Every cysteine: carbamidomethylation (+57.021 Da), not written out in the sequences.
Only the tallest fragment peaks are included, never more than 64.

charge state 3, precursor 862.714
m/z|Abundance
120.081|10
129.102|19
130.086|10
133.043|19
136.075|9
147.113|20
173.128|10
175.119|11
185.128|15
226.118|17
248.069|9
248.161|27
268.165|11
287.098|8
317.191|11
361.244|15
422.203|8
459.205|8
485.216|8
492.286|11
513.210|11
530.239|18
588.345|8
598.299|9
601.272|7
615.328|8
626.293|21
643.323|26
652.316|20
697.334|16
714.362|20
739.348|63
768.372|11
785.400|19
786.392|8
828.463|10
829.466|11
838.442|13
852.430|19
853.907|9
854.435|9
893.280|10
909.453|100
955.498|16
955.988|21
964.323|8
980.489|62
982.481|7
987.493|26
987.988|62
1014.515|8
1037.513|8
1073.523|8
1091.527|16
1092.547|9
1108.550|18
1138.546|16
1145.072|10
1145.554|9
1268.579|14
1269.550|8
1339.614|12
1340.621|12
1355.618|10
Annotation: 147.113 -> y1 +K; 248.161 -> y2 +T; 361.244 -> y3 +L; 492.286 -> y4 +M; 652.316 -> y5 +C; 739.348 -> y6 +S; 852.430 -> y7 +L; 909.453 -> y8 +G; 980.489 -> y9 +A; 1108.550 -> y10 +Q; 1268.579 -> y11 +C; 1355.618 -> y12 +S; 185.128 -> b2 +LA; 530.239 -> b5 +ACN; 643.323 -> b6 +I; 714.362 -> b7 +A; 785.400 -> b8 +A; 129.102 -> y1-H2O; 130.086 -> y1-NH3; 1091.527 -> y10-NH3; 513.210 -> b5-NH3; 626.293 -> b6-NH3; 697.334 -> b7-NH3; 768.372 -> b8-NH3; 615.328 -> a6; 248.069 -> int. CS; 287.098 -> int. GGGD; 459.205 -> int. ACNI; 133.043 -> Imm-C(cam)
Potential peptides: {"LAACNIAAGGGDCSCQAGLSCMLTK": "99%"}
Modified residues: only the fixed ones
Molecular formula: C101H172N32O37S5
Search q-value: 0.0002
Precursor neutral mass: 2585.120 Da
Residues the ladder does not order: L1-A2, A3-N5, G9-C13

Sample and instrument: The digest was prepared with trypsin. The method of fragmentation was HCD.